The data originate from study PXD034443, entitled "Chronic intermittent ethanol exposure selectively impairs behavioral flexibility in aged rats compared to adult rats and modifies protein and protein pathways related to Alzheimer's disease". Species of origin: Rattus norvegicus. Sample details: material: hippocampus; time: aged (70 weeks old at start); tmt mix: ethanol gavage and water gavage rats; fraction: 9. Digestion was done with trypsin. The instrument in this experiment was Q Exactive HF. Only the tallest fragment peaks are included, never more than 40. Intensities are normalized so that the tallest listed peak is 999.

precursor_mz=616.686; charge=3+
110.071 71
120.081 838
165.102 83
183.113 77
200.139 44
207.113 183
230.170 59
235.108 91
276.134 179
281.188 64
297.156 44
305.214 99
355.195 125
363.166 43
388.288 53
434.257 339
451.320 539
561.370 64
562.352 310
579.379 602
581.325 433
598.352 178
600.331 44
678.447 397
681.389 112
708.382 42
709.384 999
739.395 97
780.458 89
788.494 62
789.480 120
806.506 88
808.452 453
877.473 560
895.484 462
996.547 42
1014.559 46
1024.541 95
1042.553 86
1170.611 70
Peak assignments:
451.320 → y1+ +K(+304.21)
579.379 → y2+ +Q
678.447 → y3+ +V
806.506 → y4+ +Q
434.257 → b1+ +(+304.21)-E
581.325 → b2+ +F
709.384 → b3+ +Q
808.452 → b4+ +V
895.484 → b5+ +S
1042.553 → b6+ +F
1170.611 → b7+ +Q
561.370 → y2-H2O+
562.352 → y2-NH3+
788.494 → y4-H2O+
789.480 → y4-NH3+
877.473 → b5-H2O+
1024.541 → b6-H2O+
681.389 → a3+
780.458 → a4+
1014.559 → a6+
207.113 → internal SF-CO
235.108 → internal SF
276.134 → internal FQ
363.166 → internal SFQ
120.081 → Imm-F
305.214 → cleaved tag
Possible sequences: {"(+304.21)-EFQVSFQVQK(+304.21)": 0.99}
Molecular formula: C73[13C]14H136N16[15N]4O23
Backbone bonds with an ion: 9 of 9
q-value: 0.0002
Protein: Phosphoinositide phospholipase C (Plcl2, F1M324)
Position in protein: 633-642
Organism: Rattus norvegicus
Neutral mass: 1847.036 Da
Order not fixed by the main ion series: none